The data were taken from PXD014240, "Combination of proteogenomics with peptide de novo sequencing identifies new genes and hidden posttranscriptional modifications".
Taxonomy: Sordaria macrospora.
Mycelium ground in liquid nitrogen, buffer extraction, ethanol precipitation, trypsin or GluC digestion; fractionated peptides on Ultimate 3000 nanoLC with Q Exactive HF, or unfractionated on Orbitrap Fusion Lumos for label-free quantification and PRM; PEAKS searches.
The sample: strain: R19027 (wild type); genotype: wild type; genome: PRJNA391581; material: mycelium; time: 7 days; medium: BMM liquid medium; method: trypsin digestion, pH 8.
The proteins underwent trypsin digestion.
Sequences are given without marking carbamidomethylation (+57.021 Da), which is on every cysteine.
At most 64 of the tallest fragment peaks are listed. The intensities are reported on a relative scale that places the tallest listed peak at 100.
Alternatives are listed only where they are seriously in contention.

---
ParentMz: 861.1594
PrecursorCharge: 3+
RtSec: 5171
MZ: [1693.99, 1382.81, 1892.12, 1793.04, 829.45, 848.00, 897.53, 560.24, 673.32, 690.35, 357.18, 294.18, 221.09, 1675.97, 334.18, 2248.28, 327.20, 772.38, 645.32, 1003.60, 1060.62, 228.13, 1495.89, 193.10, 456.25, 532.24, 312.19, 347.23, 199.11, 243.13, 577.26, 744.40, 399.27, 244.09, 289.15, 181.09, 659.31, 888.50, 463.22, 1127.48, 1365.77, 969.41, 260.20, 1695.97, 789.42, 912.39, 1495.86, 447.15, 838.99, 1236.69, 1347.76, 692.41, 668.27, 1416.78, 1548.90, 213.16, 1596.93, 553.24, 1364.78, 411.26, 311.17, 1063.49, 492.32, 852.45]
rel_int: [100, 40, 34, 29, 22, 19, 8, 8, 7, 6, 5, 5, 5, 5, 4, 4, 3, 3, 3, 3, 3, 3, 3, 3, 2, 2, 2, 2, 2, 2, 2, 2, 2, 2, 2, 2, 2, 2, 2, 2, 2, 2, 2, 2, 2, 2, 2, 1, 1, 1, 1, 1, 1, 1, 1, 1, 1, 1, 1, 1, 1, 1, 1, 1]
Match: GYIENIVVPTLPESVRPSVLASLK
Assignment confidence: very high
Other contenders: nothing close
Modifications: none; Elemental formula: C118H197N29O35; Share of listed intensity explained: 76%; Backbone bonds with an ion: 12 of 23; Source protein: Squalene monooxygenase (SMACR_00934, A0A8S8ZTE7); Residues: 301-324; Species: Sordaria macrospora; Residues whose order the peaks leave open: G1-Y2, P12-A21, L23-K24
Peak identities: a2 = 193.10 | internal PT = 199.11 | internal IV = 213.16 | b2 = 221.09 | internal NI = 228.13 | internal IE = 243.13 | internal EN = 244.09 | y2 = 260.20 | internal PTL-H2O = 294.18 | internal PTL = 312.19 | internal NIV = 327.20 | b3 = 334.18 | y3 = 347.23 | internal IEN = 357.18 | internal VPTL = 411.26 | internal ENIV = 456.25 | b4 = 463.22 | b5-NH3 = 560.24 | b5 = 577.26 | b6-NH3 = 673.32 | b6 = 690.35 | b7-NH3 = 772.38 | b7 = 789.42 | y16-NH3++ = 838.99 | y17-NH3++ = 888.50 | y13-H2O = 1364.78 | y13-NH3 = 1365.77 | y13 = 1382.81 | y14 = 1495.89 | y15 = 1596.93 | y16-H2O = 1675.97 | y16 = 1693.99 | y17 = 1793.04 | y18 = 1892.12 | y21 = 2248.28